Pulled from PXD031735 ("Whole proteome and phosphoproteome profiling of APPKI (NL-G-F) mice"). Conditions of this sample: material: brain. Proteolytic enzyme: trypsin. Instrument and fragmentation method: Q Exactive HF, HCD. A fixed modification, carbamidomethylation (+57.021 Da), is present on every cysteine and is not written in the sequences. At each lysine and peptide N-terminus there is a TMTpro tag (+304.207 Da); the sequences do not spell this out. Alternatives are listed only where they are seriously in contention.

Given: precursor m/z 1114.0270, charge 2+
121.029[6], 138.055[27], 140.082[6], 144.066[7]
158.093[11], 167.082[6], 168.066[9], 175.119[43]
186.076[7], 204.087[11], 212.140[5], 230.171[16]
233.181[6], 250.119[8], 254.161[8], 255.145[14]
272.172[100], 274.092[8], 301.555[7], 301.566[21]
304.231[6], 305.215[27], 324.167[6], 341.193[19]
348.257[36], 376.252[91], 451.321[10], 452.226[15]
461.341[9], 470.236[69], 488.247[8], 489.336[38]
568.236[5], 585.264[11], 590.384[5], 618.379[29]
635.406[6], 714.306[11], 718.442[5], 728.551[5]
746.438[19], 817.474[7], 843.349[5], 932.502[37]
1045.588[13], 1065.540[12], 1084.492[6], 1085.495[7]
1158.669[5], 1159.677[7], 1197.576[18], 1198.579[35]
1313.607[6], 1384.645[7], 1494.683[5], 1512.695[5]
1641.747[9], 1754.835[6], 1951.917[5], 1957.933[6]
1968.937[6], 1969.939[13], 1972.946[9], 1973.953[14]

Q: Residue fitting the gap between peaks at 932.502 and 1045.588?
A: Peak-to-peak difference 113.086; matches leucine or isoleucine (L/I), residue mass 113.084.

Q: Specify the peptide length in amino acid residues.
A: Residues: 16.

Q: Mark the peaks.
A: y1 (175.119); y2 (272.172); b1 (376.252); b2 (489.336); b3 (618.379); b4 (746.438); b5 (817.474); b6 (932.502); b7 (1045.588); b8 (1158.669); y1-NH3 (158.093); y2-H2O (254.161); y2-NH3 (255.145); y3-H3PO4 (341.193); y4-H3PO4 (470.236); y5-H3PO4 (585.264); y6-H3PO4 (714.306); y7-H3PO4 (843.349); y9-H3PO4 (1084.492); y10-H3PO4 (1197.576); a1 (348.257); a2 (461.341); a3 (590.384); a4 (718.442); intact tag (305.215); y9-H3PO4 isotope (1085.495); b8 isotope (1159.677)

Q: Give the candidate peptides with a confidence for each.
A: AIEQADLLQEEDES(ph)PR (very strong)

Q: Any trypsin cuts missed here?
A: No site was missed.

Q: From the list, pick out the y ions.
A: y1 and y2.

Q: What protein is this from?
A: AP-1 complex subunit sigma-1A (Ap1s1, P61967), residues 134 to 149.